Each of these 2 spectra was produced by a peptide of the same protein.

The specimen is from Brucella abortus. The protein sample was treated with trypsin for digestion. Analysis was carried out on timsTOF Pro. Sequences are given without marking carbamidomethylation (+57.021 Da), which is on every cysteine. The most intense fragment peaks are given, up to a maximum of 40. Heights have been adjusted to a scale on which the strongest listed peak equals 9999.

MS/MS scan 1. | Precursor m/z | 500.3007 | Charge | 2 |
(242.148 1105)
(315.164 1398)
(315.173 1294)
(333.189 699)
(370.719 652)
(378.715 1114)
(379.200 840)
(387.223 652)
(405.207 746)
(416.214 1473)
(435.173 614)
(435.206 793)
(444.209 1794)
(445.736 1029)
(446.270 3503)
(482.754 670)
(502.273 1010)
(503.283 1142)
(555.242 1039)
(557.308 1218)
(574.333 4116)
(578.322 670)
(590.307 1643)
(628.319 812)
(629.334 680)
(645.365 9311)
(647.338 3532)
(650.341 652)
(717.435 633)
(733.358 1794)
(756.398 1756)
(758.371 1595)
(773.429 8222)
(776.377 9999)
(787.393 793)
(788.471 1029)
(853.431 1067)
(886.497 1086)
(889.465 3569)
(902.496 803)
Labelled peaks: 333.189 = y3+, 446.270 = y4+, 574.333 = y5+, 645.365 = y6+, 773.429 = y7+, 387.223 = y7++, 886.497 = y8+, 315.173 = y3-H2O+, 557.308 = y5-NH3+, 756.398 = y7-NH3+, 242.148 = internal IQ
Call: LIQAQLASR (confident)

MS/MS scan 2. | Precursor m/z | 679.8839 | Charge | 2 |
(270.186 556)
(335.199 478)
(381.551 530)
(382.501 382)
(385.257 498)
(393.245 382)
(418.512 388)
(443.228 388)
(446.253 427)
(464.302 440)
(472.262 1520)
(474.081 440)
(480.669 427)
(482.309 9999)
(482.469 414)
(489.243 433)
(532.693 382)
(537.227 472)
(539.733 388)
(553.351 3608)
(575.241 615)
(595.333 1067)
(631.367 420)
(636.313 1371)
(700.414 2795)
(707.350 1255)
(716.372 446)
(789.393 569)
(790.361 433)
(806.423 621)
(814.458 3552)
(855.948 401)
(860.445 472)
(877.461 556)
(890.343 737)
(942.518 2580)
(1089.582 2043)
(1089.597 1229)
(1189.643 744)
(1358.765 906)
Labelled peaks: 385.257 = y3+, 482.309 = y4+, 553.351 = y5+, 700.414 = y6+, 814.458 = y7+, 942.518 = y8+, 1089.582 = y9+, 270.186 = b3+, 806.423 = b7+, 877.461 = b8+, 464.302 = y4-H2O+, 789.393 = b7-NH3+, 860.445 = b8-NH3+, 1358.765 = precursor+
Call: VAVFQNFAPPIR (confident)

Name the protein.
Bifunctional protein PutA (BruAb2_0509, Q578K6).

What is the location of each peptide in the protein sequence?
VAVFQNFAPPIR (10-21), LIQAQLASR (783-791).

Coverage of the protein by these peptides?
Of 1227 residues, they cover 21 (2%).